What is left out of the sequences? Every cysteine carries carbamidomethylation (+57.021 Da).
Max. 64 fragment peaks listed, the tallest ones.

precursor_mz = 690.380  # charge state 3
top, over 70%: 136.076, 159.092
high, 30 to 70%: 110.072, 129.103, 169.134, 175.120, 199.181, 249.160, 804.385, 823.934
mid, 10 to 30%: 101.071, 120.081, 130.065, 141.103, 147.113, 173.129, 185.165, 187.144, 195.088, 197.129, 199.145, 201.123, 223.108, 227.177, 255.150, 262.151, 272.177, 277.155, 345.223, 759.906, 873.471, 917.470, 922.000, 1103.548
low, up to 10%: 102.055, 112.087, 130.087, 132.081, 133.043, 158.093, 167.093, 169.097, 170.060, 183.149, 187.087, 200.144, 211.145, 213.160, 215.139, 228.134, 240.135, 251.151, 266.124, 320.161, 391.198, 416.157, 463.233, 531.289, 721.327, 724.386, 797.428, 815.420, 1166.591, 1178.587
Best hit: ILPVQAIRPGYHYICLR (fairly high)
Modified residues: only the fixed ones | Explained intensity: 33% | From protein: 1-phosphatidylinositol 4,5-bisphosphate phosphodiesterase (PLCB1, A0ABI7X739) | Residues: 761-777 | Protein's organism: Felis catus | Residues the ladder does not order: A6-R8, P9-H12, Y13-L16
Peak identities:
m/z 175.120: y_1
m/z 724.386: y_5
m/z 1178.587: y_9
m/z 759.906: y_12++
m/z 823.934: y_13++
m/z 873.471: y_14++
m/z 922.000: y_15++
m/z 227.177: b_2
m/z 158.093: y_1-NH3
m/z 815.420: y_13-NH3++
m/z 199.181: a_2
m/z 101.071: immonium Q
m/z 110.072: immonium H
m/z 112.087: immonium R-NH3
m/z 133.043: immonium C(cam)
m/z 136.076: immonium Y

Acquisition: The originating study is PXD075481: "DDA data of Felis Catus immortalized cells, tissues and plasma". The sample analysed here came from Felis catus. Sample details: material: brain tissue; health: healthy. Digestion: trypsin. Instrument: Q Exactive HF; fragmentation: HCD.